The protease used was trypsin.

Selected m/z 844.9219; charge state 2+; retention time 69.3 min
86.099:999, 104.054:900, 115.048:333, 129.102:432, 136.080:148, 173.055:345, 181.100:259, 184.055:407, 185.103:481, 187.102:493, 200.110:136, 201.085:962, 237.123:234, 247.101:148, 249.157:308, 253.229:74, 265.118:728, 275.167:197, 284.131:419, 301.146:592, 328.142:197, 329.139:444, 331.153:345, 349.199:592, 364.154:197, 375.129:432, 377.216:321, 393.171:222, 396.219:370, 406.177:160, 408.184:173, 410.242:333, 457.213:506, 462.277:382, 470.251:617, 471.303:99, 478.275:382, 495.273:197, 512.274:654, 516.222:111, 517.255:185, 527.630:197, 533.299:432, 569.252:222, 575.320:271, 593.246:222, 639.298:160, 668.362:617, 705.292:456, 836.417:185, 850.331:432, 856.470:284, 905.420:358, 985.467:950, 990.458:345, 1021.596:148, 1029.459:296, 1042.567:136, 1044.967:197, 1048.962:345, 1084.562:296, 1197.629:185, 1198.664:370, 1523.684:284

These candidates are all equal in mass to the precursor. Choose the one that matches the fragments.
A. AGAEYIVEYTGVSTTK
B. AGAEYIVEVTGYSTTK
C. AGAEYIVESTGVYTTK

The peptide is AGAEYIVESTGVYTTK (C). The b and y ion matches total 7 for A, 7 for B and 9 for C.

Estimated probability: 0.99
Fragment matches: immonium L/I (86.099); y1-H2O (129.102); b3 (200.110); a4 (301.146); b4 (329.139); y3 (349.199); internal-AEY (364.154); y4 (512.274); y6 (668.362); p-NH3(2+) (836.417); y8 (856.470); y9 (985.467); y10 (1084.562); y11 (1197.629)